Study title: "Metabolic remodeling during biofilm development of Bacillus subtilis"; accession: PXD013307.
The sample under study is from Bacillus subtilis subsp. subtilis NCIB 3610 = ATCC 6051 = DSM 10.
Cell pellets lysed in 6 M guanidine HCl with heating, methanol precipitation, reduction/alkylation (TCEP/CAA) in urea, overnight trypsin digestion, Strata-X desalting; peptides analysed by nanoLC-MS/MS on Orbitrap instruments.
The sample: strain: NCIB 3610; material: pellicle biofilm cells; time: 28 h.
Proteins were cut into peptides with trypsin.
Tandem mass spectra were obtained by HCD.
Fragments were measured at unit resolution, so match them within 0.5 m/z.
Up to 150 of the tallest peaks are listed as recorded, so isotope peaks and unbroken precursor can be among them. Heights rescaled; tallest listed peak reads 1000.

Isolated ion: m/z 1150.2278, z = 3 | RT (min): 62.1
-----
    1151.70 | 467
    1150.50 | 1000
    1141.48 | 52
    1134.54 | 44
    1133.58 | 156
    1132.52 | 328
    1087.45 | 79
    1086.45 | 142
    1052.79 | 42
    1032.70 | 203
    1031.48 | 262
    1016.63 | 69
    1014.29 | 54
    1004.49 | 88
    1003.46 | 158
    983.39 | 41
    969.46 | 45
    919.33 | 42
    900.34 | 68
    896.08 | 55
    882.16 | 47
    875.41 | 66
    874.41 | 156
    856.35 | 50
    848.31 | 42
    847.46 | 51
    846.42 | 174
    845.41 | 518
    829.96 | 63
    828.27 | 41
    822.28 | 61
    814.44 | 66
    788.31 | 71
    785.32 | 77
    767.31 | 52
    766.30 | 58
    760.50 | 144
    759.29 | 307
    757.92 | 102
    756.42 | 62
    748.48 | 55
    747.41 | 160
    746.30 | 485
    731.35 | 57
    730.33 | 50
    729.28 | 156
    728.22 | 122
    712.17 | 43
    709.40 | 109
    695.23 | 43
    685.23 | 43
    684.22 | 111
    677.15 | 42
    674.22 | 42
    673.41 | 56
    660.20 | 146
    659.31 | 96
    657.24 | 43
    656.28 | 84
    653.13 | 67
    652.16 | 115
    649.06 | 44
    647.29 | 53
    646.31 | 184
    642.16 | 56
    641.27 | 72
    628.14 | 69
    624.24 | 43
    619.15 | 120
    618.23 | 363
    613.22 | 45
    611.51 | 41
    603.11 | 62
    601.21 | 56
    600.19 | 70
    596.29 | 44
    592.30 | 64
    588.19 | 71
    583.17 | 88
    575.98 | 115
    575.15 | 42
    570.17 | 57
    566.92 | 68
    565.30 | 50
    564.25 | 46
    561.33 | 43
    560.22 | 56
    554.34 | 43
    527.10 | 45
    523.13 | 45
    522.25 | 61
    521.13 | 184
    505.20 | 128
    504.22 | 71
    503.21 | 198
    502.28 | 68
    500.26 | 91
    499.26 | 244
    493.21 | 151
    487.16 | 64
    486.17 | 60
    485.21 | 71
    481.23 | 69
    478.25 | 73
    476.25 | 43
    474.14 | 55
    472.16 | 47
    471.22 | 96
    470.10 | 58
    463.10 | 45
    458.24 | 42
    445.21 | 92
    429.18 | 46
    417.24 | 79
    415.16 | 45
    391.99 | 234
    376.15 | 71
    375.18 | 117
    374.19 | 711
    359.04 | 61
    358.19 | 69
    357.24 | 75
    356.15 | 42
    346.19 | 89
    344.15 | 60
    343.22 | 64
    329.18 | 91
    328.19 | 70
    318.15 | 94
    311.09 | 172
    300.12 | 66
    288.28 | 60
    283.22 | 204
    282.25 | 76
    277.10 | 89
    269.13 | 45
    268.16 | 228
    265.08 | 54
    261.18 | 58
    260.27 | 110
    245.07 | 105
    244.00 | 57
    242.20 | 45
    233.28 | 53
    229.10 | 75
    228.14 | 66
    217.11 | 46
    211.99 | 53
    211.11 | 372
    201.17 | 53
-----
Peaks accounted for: y2 = 260.27, b3-H2O = 311.09, b3 = 329.18, y3-H2O = 356.15, y3 = 374.19, y3 iso1 = 375.18, b5-H2O = 481.23, y4-H2O = 485.21, b5 = 499.26, b5 iso1 = 500.26, b9^2 = 502.28, y4 = 503.21, y4 iso1 = 504.22, y5 = 618.23, y5 iso1 = 619.15, b6 = 646.31, b6 iso1 = 647.29, b13^2 = 709.40, y6-NH3 = 729.28, y6-NH3 iso1 = 730.33, y6 = 746.30, y6 iso1 = 747.41, b14^2 = 757.92, b7 = 759.29, b15^2 = 814.44, y7 = 845.41, y7 iso1 = 846.42, b8 = 874.41, b8 iso1 = 875.41, b16^2 = 896.08, b17^2 = 969.46, b9 = 1003.46, b9 iso1 = 1004.49, y16^2 = 1016.63, y8 = 1031.48, y9 = 1132.52, y9 iso1 = 1133.58
Call: KAEGIFIDEM[Oxidation]PVAPIYFYTDTWVQDENLK 99%
Theoretical neutral mass: 3447.6585 Da
Precursor error: +0.9 ppm
Bond coverage: 19 of 28
Organism: Bacillus subtilis
Residues the ladder does not order: K1-E3, G4-I5, M10-A13, Y18-D20, L28-K29